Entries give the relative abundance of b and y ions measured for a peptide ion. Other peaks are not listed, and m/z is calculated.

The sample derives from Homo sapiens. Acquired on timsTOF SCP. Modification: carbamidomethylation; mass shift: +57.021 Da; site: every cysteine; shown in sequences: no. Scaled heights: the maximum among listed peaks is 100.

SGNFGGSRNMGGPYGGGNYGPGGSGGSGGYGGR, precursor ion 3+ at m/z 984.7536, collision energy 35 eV
406.1721	75	b4
452.2252	62	y4
463.1936	40	b5
533.2302	74	b11^2
533.2391	55	y13^2
561.7409	69	b12^2
561.7498	42	y14^2
566.2681	71	y6
643.2814	49	y15^2
653.3002	73	y7
710.3217	47	y8
757.3243	57	y18^2
763.3482	56	b8
767.3431	29	y9
777.3311	67	b17^2
785.8351	100	y19^2
834.3526	56	b18^2
877.3911	50	b9
915.8843	49	b19^2
915.8931	62	y21^2
944.3950	53	b20^2
944.4039	57	y22^2
972.9146	36	y23^2
1008.4316	31	b10
1021.4321	46	b22^2
1038.4348	49	y24^2
1065.4530	37	b11
1065.4708	87	y13
1095.4563	74	y25^2
1122.4745	42	b12
1122.4923	43	y14
1150.4803	14	b26^2
1382.5906	45	b14

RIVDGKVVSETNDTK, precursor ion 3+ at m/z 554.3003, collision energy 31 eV
270.1924	51	b2
335.2057	67	b6^2
363.1874	32	y3
369.2609	93	b3
384.7400	64	b7^2
434.2742	68	b8^2
484.2878	21	b4
541.3093	54	b5
542.3115	6	b10^2
578.2780	38	y5
592.8353	5	b11^2
649.8568	22	b12^2
669.4042	35	b6
707.3206	47	y6
707.3702	48	b13^2
768.4727	20	b7
794.3527	100	y7
893.4211	57	y8
992.4895	44	y9

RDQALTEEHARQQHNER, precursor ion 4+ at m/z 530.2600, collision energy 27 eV
400.1939	42	b3
471.2310	56	b4
472.2276	55	b8^2
555.2634	57	y4
584.3151	68	b5
588.2925	87	y9^2
717.3351	100	y11^2
811.3806	56	y6
814.4053	21	b7
943.4479	42	b8